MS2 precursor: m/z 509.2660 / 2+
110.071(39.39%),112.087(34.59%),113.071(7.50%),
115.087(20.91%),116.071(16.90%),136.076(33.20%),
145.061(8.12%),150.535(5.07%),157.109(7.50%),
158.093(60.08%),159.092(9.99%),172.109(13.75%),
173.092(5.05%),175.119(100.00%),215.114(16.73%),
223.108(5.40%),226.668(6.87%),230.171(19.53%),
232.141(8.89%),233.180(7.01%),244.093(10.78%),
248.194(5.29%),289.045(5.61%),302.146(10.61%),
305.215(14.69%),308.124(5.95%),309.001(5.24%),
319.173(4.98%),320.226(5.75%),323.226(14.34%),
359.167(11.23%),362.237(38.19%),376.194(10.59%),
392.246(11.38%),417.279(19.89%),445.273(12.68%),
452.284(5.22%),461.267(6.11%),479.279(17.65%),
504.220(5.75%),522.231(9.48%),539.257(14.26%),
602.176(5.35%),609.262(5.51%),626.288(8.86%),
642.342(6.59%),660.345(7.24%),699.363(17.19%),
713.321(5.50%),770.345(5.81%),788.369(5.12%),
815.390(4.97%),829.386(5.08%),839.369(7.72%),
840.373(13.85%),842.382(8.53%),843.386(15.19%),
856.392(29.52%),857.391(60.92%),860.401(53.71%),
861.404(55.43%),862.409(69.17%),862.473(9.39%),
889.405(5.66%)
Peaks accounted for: y1 +R (175.119) | y2 +G (232.141) | y3 +S (319.173) | y4 +G (376.194) | y5 +Y (539.257) | y6 +S (626.288) | b1 +[+304.2071]-S (392.246) | b2 +S (479.279) | b3 +Y (642.342) | b4 +G (699.363) | y1-18 (157.109) | y1-17 (158.093) | y2-17 (215.114) | y3-17 (302.146) | y4-17 (359.167) | y5-17 (522.231) | y6-17 (609.262) | b2-18 (461.267) | internal SYG (308.124) | imm(R-17) (112.087) | imm(Y) (136.076) | whole tag (305.215)
First choice: [+304.2071]-SSYGSGR (99%)
Mods: a TMTpro tag on the N-terminus
Formula: C36[13C]7H69N11[15N]2O15
Calculated mass: 1016.5212 Da
Intensity explained: 39%
Backbone bonds with an ion: 6 of 6
Observed mass: 1016.517 Da
Peptide ends: one end was not made by the enzyme
Residues whose order the peaks leave open: none

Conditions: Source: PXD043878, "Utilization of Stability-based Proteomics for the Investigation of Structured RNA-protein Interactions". The sample was obtained from Homo sapiens. Conditions of this sample: strain: LNCaP; material: nuclear lysate. Enzyme used for proteolysis: trypsin. Precursors were fragmented using HCD; instrument: Orbitrap Exploris 480.